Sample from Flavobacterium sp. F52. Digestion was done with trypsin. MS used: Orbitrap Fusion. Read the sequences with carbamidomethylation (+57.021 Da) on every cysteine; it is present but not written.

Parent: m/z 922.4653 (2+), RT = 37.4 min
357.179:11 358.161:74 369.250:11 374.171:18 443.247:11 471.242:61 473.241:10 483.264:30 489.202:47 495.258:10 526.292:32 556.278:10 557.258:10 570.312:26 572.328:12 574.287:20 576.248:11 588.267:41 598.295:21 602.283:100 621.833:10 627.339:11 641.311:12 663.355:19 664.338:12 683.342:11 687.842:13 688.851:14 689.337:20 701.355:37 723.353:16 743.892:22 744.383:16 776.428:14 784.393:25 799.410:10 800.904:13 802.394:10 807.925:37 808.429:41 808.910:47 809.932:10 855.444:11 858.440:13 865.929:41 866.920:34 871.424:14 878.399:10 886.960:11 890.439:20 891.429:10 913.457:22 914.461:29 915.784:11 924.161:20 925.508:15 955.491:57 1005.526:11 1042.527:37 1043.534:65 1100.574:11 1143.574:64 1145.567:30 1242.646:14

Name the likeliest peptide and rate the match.
1. IDELMVTSPIFDHQAK, very strong, 99%

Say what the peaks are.
358.161: b3, 374.171: ELM internal, 443.247: a4, 471.242: b4, 473.241: ELMV internal, 483.264: y4, 489.202: DELM internal, 574.287: a5, 598.295: y5, 602.283: b5, 621.833: y11++, 683.342: b6-H2O, 701.355: b6, 743.892: y13++, 784.393: b7-H2O, 799.410: y14-H2O++, 802.394: b7, 858.440: y7, 865.929: y15++, 871.424: b8-H2O, 913.457: p-H2O++, 955.491: y8, 1042.527: y9, 1143.574: y10, 1242.646: y11

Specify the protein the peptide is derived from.
Luciferase family oxidoreductase, group 1 (SAMN02927916_4429, A0ABY0M3F6, Flavobacterium anhuiense), residues 303 to 318; number of other genes with the same peptide: 2.